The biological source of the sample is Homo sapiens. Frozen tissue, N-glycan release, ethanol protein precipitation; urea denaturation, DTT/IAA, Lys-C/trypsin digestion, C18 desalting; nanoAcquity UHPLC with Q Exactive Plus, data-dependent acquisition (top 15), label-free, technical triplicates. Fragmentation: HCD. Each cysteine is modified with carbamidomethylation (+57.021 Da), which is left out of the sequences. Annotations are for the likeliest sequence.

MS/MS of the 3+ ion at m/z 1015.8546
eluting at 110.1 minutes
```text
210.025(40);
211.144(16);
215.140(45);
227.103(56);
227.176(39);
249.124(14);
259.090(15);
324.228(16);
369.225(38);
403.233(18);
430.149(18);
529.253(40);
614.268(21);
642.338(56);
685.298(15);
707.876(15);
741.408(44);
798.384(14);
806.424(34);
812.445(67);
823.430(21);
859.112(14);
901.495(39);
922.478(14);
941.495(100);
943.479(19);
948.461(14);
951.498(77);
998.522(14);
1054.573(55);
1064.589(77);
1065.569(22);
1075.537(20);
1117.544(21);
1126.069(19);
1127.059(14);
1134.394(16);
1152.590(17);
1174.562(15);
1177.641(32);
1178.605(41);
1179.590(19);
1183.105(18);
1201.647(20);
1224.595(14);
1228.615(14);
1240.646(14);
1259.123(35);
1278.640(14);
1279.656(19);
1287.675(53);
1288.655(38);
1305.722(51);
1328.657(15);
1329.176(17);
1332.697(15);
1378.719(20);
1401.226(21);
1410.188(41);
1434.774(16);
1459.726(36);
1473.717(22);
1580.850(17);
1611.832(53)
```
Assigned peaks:
- 369.225: y3 +PPR
- 529.253: y4 +C
- 642.338: y5 +L
- 741.408: y6 +V
- 812.445: y7 +A
- 941.495: y8 +E
- 1054.573: y9 +L
- 1201.647: y10 +F
- 1459.726: y12 +EE
- 1328.657: y23^2+
- 1410.188: y24^2+ +Y
- 227.176: b2 +LL
- 1473.717: b13
- 1117.544: b19^2+
- 1259.123: b22^2+ +AVL
- 1127.059: y19-NH3^2+
Plausible peptides:
1) LLYGTEVHTDTN(deam)KIEEFLEAVLCPPR [85%]
2) LLYGTEVHTDTNKIEEFLEAVLCPPR as its M+1 isotope [5%]
The 1 Da shift has two readings: isotope or deamidation.
Molecular formula: C136H213N33O44S
Matched intensity: 34%
Cleavages seen: 12 of 25
From protein: Chloride intracellular channel protein 1 (CLIC1, O00299)
Position in protein: 67-92
Stretches of unproven order: G4-K13, P24-R26